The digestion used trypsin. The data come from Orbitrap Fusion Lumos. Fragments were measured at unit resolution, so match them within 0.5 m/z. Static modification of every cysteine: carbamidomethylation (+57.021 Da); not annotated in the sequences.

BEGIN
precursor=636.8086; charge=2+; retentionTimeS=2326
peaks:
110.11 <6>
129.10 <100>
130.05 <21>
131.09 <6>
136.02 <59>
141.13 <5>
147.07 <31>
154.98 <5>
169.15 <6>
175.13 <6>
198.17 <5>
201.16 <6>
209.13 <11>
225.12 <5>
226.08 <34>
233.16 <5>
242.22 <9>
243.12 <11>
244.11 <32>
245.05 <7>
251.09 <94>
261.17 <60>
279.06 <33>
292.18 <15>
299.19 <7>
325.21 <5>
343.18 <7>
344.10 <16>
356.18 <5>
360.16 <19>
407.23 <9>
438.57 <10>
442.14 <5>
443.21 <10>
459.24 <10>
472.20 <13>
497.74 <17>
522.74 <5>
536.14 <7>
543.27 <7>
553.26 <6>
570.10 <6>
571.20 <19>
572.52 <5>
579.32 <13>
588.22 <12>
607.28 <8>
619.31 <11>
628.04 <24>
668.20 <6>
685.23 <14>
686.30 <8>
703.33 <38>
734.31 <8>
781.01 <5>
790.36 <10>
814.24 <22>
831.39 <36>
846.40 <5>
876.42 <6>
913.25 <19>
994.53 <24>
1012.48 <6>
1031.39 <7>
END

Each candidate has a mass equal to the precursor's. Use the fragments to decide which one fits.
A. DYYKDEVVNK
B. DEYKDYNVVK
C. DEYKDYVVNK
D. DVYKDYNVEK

Option A, DYYKDEVVNK. b and y ions matched: 19 for A, 7 for B, 11 for C and 2 for D.

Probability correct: 0.99
Fragment annotation: 129.10 -> y1-H2O | 136.02 -> imm(Y) | 147.07 -> y1 | 243.12 -> y2-H2O | 244.11 -> y2-NH3 | 251.09 -> a2 | 261.17 -> y2 | 279.06 -> b2 | 360.16 -> y3 | 407.23 -> y7-H2O++ | 442.14 -> b3 | 459.24 -> y4 | 553.26 -> b4-NH3 | 579.32 -> y9++ | 588.22 -> y5 | 628.04 -> precursor-H2O++ | 668.20 -> b5-NH3 | 685.23 -> b5 | 703.33 -> y6 | 814.24 -> b6 | 831.39 -> y7 | 913.25 -> b7 | 994.53 -> y8 | 1012.48 -> b8